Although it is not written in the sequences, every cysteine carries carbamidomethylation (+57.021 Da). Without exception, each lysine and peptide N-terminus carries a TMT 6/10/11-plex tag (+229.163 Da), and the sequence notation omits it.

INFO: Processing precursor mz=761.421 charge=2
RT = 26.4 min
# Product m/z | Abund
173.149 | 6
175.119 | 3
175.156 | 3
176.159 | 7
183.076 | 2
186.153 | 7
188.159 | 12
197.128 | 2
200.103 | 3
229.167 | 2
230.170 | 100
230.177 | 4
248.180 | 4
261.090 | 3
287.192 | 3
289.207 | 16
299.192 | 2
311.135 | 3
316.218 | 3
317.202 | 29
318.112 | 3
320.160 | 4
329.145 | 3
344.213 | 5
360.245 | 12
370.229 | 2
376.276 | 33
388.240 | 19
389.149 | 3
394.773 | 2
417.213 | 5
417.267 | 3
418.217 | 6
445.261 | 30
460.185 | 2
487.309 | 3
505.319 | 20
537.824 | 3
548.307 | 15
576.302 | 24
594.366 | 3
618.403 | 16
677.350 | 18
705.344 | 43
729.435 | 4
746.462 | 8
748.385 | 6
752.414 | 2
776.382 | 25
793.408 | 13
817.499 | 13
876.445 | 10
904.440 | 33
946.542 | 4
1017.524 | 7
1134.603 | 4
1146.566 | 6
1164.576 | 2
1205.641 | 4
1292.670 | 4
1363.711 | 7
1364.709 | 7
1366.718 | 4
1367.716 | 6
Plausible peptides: {"SAGMEAQLEK": 0.99}
PTMs: only the fixed ones | Cleavages seen: 9 of 9 | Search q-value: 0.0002 | From protein: Cortactin-binding protein 2 (Cttnbp2, Q2IBD4) | Protein positions: 219-228 | Taxon: Rattus norvegicus | Measured neutral mass: 1520.827 Da
Peak identities:
- 230.170: tag ion
- 705.344: b5
- 376.276: y1
- 904.440: b7
- 445.261: b3
- 317.202: b1
- 776.382: b6
- 576.302: b4
- 505.319: y2
- 388.240: b2
- 677.350: a5
- 289.207: a1
- 618.403: y3
- 548.307: a4
- 817.499: y5
- 360.245: a2
- 876.445: a7
- 746.462: y4
- 1017.524: b8
- 1146.566: b9
- 748.385: a6
- 1134.603: y8
- 1205.641: y9
- 946.542: y6
- 729.435: y4-NH3
- 200.103: AQ internal
- 487.309: y2-H2O
- 417.267: a3
- 389.149: AGME internal
- 261.090: ME internal
- 318.112: GME internal
- 329.145: EAQ internal
- 311.135: EAQ-H2O internal
- 370.229: b2-H2O
- 460.185: MEAQ internal
- 752.414: precursor-H2O++

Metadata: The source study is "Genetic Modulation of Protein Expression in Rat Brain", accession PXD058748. Sample origin: Rattus norvegicus. The sample: material: whole brain. Proteins were subjected to digestion with trypsin. Fragment spectra were generated by HCD and measured on Orbitrap Fusion.